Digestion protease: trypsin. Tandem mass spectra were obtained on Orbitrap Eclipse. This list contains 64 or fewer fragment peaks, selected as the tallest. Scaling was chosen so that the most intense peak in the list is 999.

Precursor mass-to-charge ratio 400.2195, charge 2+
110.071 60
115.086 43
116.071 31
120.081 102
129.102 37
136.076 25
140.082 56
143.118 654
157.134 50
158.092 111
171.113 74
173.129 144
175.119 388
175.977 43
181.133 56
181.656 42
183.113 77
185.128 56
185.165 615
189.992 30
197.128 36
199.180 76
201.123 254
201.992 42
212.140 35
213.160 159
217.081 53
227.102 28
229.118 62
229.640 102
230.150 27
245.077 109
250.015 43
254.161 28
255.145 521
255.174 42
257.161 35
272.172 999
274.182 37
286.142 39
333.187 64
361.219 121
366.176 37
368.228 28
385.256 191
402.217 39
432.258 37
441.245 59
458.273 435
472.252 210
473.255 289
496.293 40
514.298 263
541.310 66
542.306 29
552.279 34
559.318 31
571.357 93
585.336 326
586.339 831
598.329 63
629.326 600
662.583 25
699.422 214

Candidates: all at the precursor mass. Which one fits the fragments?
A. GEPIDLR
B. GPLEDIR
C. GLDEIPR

C, which is GLDEIPR.

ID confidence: 0.99
Fragment assignments: {"143.118": "a(2)", "158.092": "y(1)-NH3", "171.113": "b(2)", "175.119": "y(1)", "201.123": "int LD-CO", "217.081": "int DE-CO", "229.118": "int LD", "245.077": "int DE", "254.161": "y(2)-H2O", "255.145": "y(2)-NH3", "272.172": "y(2)", "286.142": "b(3)", "368.228": "y(3)-NH3", "385.256": "y(3)", "496.293": "y(4)-H2O", "514.298": "y(4)", "629.326": "y(5)"}